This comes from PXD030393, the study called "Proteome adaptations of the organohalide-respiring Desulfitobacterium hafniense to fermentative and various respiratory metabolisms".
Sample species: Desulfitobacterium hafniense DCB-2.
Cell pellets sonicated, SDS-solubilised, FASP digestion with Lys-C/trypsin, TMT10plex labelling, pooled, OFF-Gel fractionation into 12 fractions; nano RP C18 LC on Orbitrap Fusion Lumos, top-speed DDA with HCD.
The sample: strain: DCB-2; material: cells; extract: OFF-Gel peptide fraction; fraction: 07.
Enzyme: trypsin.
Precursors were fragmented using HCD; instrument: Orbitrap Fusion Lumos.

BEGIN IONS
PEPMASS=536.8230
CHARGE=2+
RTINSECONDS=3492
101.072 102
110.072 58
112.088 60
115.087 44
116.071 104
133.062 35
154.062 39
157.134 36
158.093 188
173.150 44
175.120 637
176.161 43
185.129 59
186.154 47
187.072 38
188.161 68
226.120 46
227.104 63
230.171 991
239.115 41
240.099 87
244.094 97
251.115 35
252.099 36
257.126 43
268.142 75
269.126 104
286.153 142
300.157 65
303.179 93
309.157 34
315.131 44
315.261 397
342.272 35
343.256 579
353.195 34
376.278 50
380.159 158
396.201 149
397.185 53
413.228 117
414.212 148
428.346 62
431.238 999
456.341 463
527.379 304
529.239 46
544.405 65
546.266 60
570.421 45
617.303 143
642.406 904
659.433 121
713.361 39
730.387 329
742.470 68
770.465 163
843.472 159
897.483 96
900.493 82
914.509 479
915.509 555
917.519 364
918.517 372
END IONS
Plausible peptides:
* (tmt)-IIADQQR | confident
Monoisotopic mass: 1071.6239 Da | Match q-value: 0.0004 | Observed mass: 1071.631 Da
Fragment assignments:
m/z 431.24: y3
m/z 230.17: cleaved tag
m/z 642.41: b4
m/z 175.12: y1
m/z 343.26: b1
m/z 456.34: b2
m/z 315.26: a1
m/z 730.39: y6
m/z 527.38: b3
m/z 158.09: y1-NH3
m/z 770.47: b5
m/z 414.21: y3-NH3
m/z 617.30: y5
m/z 286.15: y2-NH3
m/z 413.23: y3-H2O
m/z 101.07: imm Q
m/z 244.09: int DQ
m/z 303.18: y2
m/z 742.47: a5
m/z 300.16: int IAD
m/z 428.35: a2
m/z 112.09: imm R-NH3
m/z 546.27: y4
m/z 185.13: int IA
m/z 529.24: y4-NH3
m/z 315.13: int ADQ
m/z 257.13: int QQ
m/z 713.36: y6-NH3
m/z 187.07: int AD
m/z 157.13: int IA-CO
m/z 309.16: y5++